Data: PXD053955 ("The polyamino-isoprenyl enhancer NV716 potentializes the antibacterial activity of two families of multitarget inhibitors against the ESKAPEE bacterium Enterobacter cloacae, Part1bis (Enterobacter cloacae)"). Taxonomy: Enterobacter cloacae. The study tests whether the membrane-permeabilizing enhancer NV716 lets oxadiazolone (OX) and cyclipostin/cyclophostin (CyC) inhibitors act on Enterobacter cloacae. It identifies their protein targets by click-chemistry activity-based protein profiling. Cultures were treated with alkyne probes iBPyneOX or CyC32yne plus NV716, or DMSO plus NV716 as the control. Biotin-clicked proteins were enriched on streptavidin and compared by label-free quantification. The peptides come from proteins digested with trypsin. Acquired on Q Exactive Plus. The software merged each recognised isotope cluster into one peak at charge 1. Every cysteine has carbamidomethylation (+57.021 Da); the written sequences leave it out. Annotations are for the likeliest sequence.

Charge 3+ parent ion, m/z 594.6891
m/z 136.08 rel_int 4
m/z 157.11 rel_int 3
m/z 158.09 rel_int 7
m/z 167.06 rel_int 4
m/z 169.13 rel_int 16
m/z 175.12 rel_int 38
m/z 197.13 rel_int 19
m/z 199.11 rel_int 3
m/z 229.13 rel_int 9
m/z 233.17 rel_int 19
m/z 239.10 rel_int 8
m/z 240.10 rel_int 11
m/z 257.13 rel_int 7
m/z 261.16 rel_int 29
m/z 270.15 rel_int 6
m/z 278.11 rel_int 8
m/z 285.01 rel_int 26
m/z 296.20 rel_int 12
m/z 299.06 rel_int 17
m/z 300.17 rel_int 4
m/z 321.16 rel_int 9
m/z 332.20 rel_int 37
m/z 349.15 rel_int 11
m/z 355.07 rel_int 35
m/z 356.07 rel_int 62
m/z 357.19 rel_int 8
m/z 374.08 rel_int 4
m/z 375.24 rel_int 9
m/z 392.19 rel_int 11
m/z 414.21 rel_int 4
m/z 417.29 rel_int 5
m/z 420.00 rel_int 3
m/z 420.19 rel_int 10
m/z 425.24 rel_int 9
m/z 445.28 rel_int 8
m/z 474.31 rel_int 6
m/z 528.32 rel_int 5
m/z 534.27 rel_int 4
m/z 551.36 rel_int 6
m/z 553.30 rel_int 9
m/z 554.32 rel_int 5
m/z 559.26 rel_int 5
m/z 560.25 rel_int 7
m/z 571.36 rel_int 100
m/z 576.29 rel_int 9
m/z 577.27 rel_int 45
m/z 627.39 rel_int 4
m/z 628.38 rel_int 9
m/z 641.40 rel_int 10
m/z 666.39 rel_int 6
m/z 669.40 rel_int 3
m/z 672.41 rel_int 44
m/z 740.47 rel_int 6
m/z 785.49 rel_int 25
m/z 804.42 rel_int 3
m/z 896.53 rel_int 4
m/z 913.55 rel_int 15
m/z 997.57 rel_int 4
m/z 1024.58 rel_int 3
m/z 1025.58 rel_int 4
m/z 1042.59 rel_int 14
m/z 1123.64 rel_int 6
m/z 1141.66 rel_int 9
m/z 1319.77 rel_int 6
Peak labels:
y1 +R	175.12
y3 +LS	375.24
y4 +V	474.31
y5 +P	571.36
y6 +T	672.41
y7 +L	785.49
y8 +Q	913.55
y9 +E	1042.59
y10 +V	1141.66
y12^2+ +PV	669.40
b2 +IF	261.16
b3 +A	332.20
b4 +L	445.28
b6 +PV	641.40
b7 +V	740.47
b9 +EQ	997.57
y1-18	157.11
y1-17	158.09
y8-17	896.53
y9-18	1024.58
y10-18	1123.64
y12-18	1319.77
a2	233.17
a4	417.29
internal PV-28	169.13
internal PV	197.13
internal TP	199.11
internal PVV	296.20
internal PVVE	425.24
internal PVVEQ	553.30
internal PVVEQL	666.39
Top candidate: IFALPVVEQLTPVLSR
Posterior probability: 99%
Modifications: none
Chemical formula: C84H140N20O22
Explained intensity: 57%
Bond coverage: 12 of 15
Precursor neutral mass: 1781.045 Da
Residues the ladder does not order: I1-F2, P5-V6, L14-S15